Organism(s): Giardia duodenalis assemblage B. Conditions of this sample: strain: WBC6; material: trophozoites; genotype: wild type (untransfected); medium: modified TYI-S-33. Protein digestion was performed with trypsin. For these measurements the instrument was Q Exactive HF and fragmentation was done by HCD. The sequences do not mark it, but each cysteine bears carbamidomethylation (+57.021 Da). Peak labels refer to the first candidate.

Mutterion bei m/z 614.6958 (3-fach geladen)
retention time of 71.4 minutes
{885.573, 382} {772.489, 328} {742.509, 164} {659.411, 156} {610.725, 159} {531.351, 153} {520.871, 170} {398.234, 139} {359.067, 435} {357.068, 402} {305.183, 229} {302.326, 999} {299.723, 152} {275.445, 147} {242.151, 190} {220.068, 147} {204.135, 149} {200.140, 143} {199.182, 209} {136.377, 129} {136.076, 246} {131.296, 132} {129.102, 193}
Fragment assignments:
  129.102 y1-H2O+
  204.135 y2+
  305.183 y3+
  531.351 y5+
  659.411 y6+
  772.489 y7+
  885.573 y8+
Matches:
1) IDSWSVGVILIQILTGK (prob. 90%)
Formula: C86H144N20O24; Backbone bonds with an ion: 6 of 16; Protein match: non-specific serine/threonine protein kinase (QR46_0180, A0A132P1K1); Observed mass: 1841.066 Da; Order taken from the database: I1-I9, G16-K17